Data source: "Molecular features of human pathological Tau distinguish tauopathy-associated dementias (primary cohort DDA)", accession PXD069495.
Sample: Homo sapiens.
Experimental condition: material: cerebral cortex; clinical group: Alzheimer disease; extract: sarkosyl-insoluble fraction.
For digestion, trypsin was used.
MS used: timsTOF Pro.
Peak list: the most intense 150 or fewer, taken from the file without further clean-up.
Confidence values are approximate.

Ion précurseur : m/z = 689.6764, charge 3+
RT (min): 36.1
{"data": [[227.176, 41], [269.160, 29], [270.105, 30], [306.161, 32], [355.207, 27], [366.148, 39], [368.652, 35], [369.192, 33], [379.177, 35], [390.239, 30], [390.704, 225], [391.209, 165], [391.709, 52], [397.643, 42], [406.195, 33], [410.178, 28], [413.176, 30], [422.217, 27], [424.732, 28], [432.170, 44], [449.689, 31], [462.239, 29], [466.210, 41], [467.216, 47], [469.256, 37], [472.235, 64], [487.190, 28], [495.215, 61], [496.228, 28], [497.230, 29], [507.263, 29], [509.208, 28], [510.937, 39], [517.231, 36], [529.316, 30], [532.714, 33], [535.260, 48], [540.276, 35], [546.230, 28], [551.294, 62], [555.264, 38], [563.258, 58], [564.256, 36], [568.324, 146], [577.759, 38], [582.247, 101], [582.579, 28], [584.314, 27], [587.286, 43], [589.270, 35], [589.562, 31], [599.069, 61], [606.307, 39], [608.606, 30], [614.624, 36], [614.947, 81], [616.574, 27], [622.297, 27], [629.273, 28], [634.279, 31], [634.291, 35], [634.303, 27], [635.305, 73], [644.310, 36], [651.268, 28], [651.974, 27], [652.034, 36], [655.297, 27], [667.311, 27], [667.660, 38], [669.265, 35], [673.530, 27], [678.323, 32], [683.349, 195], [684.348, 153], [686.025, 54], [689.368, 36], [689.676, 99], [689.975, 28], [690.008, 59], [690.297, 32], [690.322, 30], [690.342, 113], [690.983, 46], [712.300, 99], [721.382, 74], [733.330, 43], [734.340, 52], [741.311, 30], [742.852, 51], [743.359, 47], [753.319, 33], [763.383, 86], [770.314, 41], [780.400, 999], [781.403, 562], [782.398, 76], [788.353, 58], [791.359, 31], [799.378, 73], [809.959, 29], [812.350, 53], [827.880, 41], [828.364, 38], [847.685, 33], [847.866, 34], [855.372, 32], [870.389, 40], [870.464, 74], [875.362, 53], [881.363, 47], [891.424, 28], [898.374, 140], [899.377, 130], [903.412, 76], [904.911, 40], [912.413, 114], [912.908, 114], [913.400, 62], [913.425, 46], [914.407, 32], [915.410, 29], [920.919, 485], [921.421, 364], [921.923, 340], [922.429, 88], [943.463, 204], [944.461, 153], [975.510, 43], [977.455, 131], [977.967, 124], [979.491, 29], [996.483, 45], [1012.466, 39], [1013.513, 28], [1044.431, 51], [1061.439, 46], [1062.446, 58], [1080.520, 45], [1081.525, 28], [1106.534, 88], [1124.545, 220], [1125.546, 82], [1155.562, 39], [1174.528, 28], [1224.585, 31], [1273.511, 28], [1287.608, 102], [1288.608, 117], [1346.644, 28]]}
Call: IIWGNHSSTQYPDVNHAK
ID confidence: confident
Mods: none | Theoretical neutral mass: 2065.9970 Da | Error: +5.0 ppm | Bonds covered: 13 of 17 | Source protein: Malate dehydrogenase, cytoplasmic (MDH1, P40925) | Measured neutral mass: 2066.007 Da | Specificity: one end was not made by the enzyme | Stretches of unproven order: S7-T9, H16-K18
Annotated peaks: 780.40 y7, 781.40 y7 13C, 920.92 y16^2, 921.42 y16^2 13C, 921.92 y16^2 13C2, 390.70 y7^2, 1124.55 b10, 943.46 y8, 683.35 y6, 391.21 y7^2 13C, 944.46 y8 13C, 684.35 y6 13C, 568.32 y5, 977.46 y17^2, 1288.61 b11 13C, 912.41 y16-NH3^2, 912.91 y16-NH3^2 13C, 690.34 prec^3 13C2, 1287.61 b11, 689.68 prec^3, 1106.53 b10-H2O, 922.43 y16^2 13C3, 763.38 y7-NH3, 1125.55 b10 13C, 721.38 b6, 635.31 b11-H2O^2, 799.38 y14^2, 472.24 y8^2, 551.29 y5-NH3, 690.01 prec^3 13C, 563.26 internal-PDVNH, 391.71 y7^2 13C2, 996.48 b9, 733.33 y13-H2O^2, 827.88 y15^2, 227.18 b2, 1155.56 y10-NH3, 469.26 y4, 564.26 internal-PDVNH 13C, 644.31 b11^2, 634.29 internal-PDVNHA, 791.36 b14-NH3^2, 413.18 internal-HSST, 1346.64 y12, 584.31 b5, 651.97 y17^3, 422.22 internal-VNHA, 355.21 y3